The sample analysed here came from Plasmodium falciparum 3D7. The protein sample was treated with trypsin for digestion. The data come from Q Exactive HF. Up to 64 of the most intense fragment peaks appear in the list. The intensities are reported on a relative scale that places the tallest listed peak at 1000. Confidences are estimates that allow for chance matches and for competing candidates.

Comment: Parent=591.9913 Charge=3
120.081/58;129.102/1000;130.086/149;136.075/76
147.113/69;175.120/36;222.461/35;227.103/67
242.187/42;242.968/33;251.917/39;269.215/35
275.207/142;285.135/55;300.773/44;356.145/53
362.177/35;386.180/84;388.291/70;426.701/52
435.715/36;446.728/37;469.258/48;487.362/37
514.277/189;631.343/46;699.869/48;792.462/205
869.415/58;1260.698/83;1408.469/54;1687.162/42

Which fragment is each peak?
120.081 (Imm-F) | 129.102 (y1-H2O) | 130.086 (y1-NH3) | 147.113 (y1) | 275.207 (y2) | 356.145 (int(PEE)) | 362.177 (b6-NH3²⁺) | 386.180 (int(TFH)) | 388.291 (y3) | 426.701 (b7-NH3²⁺) | 487.362 (y4) | 514.277 (b4) | 792.462 (y7) | 869.415 (b7) | 1260.698 (y11)

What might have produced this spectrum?
KTFHPEEISSMVLKK
Conf.: almost certain
Next best: none

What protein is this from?
Heat shock 70 kDa protein (PF3D7_0831700, K7NTP5), residues 142 to 156.

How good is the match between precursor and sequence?
The calculated m/z is 591.9904, so the error is +1.5 ppm.

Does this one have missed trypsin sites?
Total missed: 2 (after K1 and K14).